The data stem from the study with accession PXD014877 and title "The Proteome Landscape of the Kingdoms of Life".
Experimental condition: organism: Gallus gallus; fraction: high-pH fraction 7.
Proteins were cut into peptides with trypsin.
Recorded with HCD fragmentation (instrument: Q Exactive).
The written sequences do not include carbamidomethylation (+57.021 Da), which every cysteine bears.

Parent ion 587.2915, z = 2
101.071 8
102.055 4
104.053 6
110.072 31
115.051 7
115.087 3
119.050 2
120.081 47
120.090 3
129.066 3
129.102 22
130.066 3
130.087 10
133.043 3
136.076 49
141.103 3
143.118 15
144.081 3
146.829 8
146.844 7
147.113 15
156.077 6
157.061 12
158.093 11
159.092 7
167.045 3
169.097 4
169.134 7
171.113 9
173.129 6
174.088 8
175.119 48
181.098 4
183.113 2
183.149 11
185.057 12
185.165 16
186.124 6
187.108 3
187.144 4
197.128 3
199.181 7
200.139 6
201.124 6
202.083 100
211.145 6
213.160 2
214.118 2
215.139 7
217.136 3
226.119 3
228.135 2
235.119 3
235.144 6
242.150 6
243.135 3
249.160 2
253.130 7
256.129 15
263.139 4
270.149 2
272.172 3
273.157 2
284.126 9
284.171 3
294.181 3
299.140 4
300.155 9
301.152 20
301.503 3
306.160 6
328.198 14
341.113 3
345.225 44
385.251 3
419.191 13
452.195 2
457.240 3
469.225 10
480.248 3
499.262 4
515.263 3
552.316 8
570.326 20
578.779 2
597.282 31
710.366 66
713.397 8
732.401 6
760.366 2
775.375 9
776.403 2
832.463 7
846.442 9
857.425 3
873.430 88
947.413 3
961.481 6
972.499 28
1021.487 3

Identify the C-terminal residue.
The residue is arginine (R).

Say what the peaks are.
m/z 175.119: y1
m/z 306.160: y2
m/z 469.225: y3
m/z 597.282: y4
m/z 710.366: y5
m/z 873.430: y6
m/z 972.499: y7
m/z 202.083: b2
m/z 301.152: b3
m/z 158.093: y1-NH3
m/z 452.195: y3-NH3
m/z 185.057: b2-NH3
m/z 284.126: b3-NH3
m/z 174.088: a2
m/z 273.157: a3
m/z 578.779: prec-NH3²⁺
m/z 186.124: internal-NV-CO
m/z 214.118: internal-NV
m/z 235.144: internal-VY-CO
m/z 242.150: internal-LQ
m/z 263.139: internal-VY
m/z 101.071: imm. Q
m/z 104.053: imm. M
m/z 136.076: imm. Y

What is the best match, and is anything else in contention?
- SNVYLQYMR, probability 99%

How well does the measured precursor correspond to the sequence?
m/z calculated: 587.2897. Resulting error: +3.1 ppm.